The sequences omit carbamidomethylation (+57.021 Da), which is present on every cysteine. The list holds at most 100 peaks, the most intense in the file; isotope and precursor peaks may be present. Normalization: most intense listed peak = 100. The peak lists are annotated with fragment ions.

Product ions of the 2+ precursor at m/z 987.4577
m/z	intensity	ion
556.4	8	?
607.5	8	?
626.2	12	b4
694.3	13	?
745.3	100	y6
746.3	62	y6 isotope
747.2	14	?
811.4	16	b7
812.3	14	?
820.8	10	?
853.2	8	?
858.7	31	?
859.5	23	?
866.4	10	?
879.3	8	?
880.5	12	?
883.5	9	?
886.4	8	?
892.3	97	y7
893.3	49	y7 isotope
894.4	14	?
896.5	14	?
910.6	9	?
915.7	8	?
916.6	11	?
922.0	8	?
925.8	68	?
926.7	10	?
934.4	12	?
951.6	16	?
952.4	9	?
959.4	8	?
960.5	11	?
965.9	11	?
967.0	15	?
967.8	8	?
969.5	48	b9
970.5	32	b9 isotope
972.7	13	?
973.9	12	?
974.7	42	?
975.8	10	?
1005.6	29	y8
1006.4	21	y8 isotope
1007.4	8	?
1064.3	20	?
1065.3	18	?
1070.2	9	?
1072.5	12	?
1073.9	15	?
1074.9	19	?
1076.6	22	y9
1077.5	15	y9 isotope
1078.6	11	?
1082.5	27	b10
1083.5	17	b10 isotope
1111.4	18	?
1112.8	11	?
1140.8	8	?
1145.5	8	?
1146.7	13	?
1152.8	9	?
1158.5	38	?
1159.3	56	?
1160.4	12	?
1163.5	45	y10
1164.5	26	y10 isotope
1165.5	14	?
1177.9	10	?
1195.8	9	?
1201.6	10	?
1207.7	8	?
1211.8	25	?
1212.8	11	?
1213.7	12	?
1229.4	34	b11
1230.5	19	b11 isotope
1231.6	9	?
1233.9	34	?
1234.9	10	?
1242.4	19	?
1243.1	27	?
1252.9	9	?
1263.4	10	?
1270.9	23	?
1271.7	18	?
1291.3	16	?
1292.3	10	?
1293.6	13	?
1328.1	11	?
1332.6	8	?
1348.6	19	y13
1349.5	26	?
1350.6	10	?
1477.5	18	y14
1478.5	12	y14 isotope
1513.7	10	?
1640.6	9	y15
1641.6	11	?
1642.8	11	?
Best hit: WFYEGGASALFPDAWEK (confidence 99%)
Modifications: none; Chemical formula: C96H124N20O26; Theoretical neutral mass: 1972.8996 Da; Precursor mass error: +0.6 ppm; Bonds covered: 8 of 16; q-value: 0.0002; Taxon: Ceratopteris richardii

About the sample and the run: Species of origin: Ceratopteris richardii. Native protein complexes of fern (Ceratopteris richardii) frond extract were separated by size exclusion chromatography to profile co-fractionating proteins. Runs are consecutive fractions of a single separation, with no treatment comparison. Recorded for this sample: run type: fraction series; material: frond extract; extract: native extract, size exclusion chromatography. Digestion enzyme: trypsin. Acquisition instrument: Orbitrap Fusion. Fragments were measured at unit resolution, so match them within 0.5 m/z.